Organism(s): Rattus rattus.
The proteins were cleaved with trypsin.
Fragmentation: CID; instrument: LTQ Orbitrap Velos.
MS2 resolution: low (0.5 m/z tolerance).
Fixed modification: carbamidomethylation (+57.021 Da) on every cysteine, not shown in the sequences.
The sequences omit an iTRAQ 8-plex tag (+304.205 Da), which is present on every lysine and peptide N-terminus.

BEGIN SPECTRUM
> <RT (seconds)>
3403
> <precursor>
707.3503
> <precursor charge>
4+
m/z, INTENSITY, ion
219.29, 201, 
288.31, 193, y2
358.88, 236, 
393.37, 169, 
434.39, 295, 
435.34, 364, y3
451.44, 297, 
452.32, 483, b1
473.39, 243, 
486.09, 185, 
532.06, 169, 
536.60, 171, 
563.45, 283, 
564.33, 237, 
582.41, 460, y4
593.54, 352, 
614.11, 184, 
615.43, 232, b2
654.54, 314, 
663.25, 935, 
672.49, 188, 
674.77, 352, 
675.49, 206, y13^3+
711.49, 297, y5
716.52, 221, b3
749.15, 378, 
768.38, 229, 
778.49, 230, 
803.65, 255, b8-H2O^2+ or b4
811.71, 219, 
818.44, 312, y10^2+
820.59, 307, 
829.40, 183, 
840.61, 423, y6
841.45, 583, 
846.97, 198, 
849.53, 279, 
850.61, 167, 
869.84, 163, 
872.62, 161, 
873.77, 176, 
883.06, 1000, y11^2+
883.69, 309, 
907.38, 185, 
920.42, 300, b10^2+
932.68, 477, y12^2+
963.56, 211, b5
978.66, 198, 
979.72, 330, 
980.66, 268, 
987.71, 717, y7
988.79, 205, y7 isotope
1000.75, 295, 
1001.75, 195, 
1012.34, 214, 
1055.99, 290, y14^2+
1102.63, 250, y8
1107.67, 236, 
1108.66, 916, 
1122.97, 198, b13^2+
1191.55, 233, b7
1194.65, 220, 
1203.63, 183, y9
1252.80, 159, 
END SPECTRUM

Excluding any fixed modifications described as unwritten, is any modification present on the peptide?
Yes, it is modified: oxidation on M1.

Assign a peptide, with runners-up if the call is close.
M(ox)YTSCVEKTDFEEFFLR
Posterior probability: 99%

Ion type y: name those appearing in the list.
y2, y3, y4, y5, y6, y7, y8, y9, y10, y11, y12, y13 and y14.

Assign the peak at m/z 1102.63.
Identity of m/z 1102.63: y8 - the last 8 residues (DFEEFFLR), charge 1+.

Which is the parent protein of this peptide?
RCG37273, isoform CRA_a (Uqcc1, M0RAB6, Rattus norvegicus), residues 120 to 136; it is shared, with other genes numbering 1.